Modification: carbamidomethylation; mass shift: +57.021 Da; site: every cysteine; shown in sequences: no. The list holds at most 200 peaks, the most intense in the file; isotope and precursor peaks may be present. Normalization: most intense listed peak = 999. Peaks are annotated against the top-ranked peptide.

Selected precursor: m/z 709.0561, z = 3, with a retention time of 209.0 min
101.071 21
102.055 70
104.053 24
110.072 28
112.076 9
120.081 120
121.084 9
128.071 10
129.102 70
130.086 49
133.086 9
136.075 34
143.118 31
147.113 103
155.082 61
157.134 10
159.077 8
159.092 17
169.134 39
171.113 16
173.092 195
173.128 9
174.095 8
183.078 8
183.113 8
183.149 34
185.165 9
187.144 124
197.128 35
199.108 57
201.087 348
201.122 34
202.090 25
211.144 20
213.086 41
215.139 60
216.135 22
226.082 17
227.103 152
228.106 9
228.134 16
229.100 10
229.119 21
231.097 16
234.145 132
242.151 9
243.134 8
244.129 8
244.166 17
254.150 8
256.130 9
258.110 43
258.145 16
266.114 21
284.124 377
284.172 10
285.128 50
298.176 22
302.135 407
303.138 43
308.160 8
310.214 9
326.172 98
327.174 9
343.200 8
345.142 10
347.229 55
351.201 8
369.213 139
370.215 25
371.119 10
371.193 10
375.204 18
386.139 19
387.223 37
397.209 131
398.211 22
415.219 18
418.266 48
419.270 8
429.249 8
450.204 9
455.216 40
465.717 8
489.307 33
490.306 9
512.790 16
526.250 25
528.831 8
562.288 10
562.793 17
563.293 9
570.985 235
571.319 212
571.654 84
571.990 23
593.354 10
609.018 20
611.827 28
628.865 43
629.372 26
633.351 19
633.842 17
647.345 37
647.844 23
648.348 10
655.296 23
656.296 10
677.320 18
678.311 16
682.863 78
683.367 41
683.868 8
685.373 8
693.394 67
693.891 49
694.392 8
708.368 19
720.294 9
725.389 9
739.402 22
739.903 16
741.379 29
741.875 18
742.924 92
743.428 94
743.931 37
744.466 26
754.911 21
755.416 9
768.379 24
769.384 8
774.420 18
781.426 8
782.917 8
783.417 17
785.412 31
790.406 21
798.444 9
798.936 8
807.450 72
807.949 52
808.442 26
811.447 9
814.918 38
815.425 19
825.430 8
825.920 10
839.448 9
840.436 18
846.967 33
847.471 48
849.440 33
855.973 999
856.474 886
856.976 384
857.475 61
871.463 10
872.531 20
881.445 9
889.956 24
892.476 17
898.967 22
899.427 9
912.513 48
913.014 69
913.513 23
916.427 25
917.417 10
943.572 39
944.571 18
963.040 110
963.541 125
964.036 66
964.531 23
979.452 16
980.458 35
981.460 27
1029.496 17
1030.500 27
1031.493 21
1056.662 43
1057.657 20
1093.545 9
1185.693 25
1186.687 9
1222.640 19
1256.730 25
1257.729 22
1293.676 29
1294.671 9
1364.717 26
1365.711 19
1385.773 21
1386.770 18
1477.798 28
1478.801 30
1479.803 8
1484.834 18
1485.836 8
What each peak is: Imm-Q at 101.071; Imm-E at 102.055; y1-H2O at 129.102; y1-NH3 at 130.086; internal VA-CO at 143.118; y1 at 147.113; internal VA at 171.113; a2 at 173.092; a2 isotope at 174.095; b2-H2O at 183.078; internal LP-CO at 183.149; internal TL-CO at 187.144; internal TL-H2O at 197.128; internal PE-CO at 199.108; b2 at 201.087; y4-NH3^2+ at 201.122; b2 isotope at 202.090; internal LP at 211.144; internal ET-H2O at 213.086; internal TL at 215.139; y2-H2O at 216.135; internal PE at 227.103; internal PE isotope at 228.106; internal EV at 229.119; internal ET at 231.097; y2 at 234.145; internal VAA at 242.151; internal EL at 243.134; b3-H2O at 284.124; b3-H2O isotope at 285.128; b3 at 302.135; b3 isotope at 303.138; internal PEV-H2O at 308.160; internal PEV at 326.172; internal PEV isotope at 327.174; internal AALS at 343.200; y3 at 347.229; a4 at 387.223; b4-H2O at 397.209; b4-H2O isotope at 398.211; b4 at 415.219; y4 at 418.266; y4 isotope at 419.270; internal PEVE at 455.216; y5 at 489.307; y5 isotope at 490.306; internal PEVEA at 526.250; y10^2+ at 528.831; y11^2+ at 593.354; y12^2+ at 628.865; y12^2+ isotope at 629.372; internal PEVEAE at 655.296; internal PEVEAE isotope at 656.296; y19^3+ at 685.373; y13^2+ at 693.394; y13^2+ isotope at 693.891; y13^2+ 2nd isotope at 694.392; y14^2+ at 742.924; y14^2+ isotope at 743.428; y14^2+ 2nd isotope at 743.931; y7 at 744.466; y15-H2O^2+ at 798.444; y15^2+ at 807.450; y15^2+ isotope at 807.949; y16-H2O^2+ at 846.967; y16-H2O^2+ isotope at 847.471; y16^2+ at 855.973; y16^2+ isotope at 856.474; y16^2+ 2nd isotope at 856.976; y16^2+ 3rd isotope at 857.475; y8 at 872.531; b17-NH3^2+ at 881.445; y17^2+ at 912.513; y17^2+ isotope at 913.014; y17^2+ 2nd isotope at 913.513; y9 at 943.572; y9 isotope at 944.571; y18^2+ at 963.040; y18^2+ isotope at 963.541; y18^2+ 2nd isotope at 964.036; y18^2+ 3rd isotope at 964.531; y10 at 1056.662; y10 isotope at 1057.657; y11 at 1185.693; y11 isotope at 1186.687; y12 at 1256.730; y12 isotope at 1257.729; y13 at 1385.773; y13 isotope at 1386.770; y14 at 1484.834; y14 isotope at 1485.836
Peptide call: AETLPEVEAELAQRVAALSK
Reliability: 99%
Chemical formula: C92H157N25O32; Calculated mass: 2124.1426 Da; Protein match: Liprin-alpha-1 (PPFIA1, Q13136); Precursor neutral mass: 2124.146 Da

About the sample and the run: Origin (species): Homo sapiens. Digestion enzyme: trypsin. MS/MS fragmentation: HCD.